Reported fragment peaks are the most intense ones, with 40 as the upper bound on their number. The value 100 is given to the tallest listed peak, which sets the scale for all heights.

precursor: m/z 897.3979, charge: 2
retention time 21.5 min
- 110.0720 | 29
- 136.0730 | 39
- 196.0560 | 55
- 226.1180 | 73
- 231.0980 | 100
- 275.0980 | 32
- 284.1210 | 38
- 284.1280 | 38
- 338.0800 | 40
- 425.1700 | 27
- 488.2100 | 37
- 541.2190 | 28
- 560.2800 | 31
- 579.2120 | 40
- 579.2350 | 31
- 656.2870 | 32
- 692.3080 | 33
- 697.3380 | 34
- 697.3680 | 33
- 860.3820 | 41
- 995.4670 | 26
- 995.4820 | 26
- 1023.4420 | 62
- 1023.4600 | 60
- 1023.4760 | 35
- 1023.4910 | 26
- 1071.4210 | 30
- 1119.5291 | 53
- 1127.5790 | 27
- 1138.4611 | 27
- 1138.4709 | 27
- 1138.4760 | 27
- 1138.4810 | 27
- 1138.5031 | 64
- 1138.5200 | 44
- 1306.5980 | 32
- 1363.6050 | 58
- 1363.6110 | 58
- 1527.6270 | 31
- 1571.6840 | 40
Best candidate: DPAYLHYYDPAGAEDP - 99%
PTMs: none
Chemical formula: C82H108N18O28
Precursor error: +12.9 ppm
Share of listed intensity explained: 45%
From protein: Pleckstrin (PLEK, P08567)
Organism: Homo sapiens
Measured neutral mass: 1792.781 Da
Order not shown by the fragments: D1-A3, Y4-L5, P10-A11, A13-E14, D15-P16
Labelled peaks:
110.0720 → imm. H
136.0730 → imm. Y
226.1180 → int PAG
231.0980 → y2
284.1210 → b3
284.1280 → int DPA
488.2100 → y5
541.2190 → y6-H2O
560.2800 → b5
656.2870 → y7
697.3380 → b6
860.3820 → b7
995.4670 → a8
1023.4600 → b8
1138.4810 → b9
1306.5980 → b11
1363.6050 → b12

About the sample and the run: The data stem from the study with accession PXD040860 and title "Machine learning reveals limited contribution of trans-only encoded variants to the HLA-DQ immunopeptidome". Sample: Homo sapiens. Undigested sample; no protease applied. The mass spectrometer used for acquisition was TripleTOF 5600.